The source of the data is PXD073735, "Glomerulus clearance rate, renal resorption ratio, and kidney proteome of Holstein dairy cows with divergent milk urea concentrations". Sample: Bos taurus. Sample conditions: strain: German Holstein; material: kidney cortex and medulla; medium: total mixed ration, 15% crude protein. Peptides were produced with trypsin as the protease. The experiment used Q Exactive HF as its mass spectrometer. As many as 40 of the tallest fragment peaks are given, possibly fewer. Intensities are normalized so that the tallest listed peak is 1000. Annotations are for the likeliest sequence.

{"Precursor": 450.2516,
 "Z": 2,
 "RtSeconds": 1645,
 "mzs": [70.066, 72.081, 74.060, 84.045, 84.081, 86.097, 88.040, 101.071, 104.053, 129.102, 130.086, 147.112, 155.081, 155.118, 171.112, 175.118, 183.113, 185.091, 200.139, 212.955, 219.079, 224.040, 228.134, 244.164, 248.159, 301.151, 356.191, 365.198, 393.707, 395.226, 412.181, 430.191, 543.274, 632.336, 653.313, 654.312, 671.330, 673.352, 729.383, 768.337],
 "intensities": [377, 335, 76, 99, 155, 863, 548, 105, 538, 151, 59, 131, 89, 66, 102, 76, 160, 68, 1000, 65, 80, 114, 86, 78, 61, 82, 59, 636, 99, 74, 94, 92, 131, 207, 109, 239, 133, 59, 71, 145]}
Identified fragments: 175.12 y1 +R; 632.34 y5; 729.38 y6 +P; 365.20 y6^2; 393.71 y7^2 +G; 171.11 b2 +LG; 356.19 y6-H2O^2; 70.07 immonium P; 84.05 immonium E-H2O; 86.10 immonium L/I; 101.07 immonium Q
Putative IDs:
1. LGPSEQIR (prob. 95%)
Elemental formula: C38H66N12O13
Calculated mass: 898.4872 Da
Precursor error: +1.6 ppm
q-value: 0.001
Protein match: Arf-GAP with coiled-coil, ANK repeat and PH domain-containing protein (ACAP2, A0AAA9TC46)
Protein positions: 551-558
Taxon: Bos taurus
Precursor neutral mass: 898.489 Da
Order not shown by the fragments: S4-I7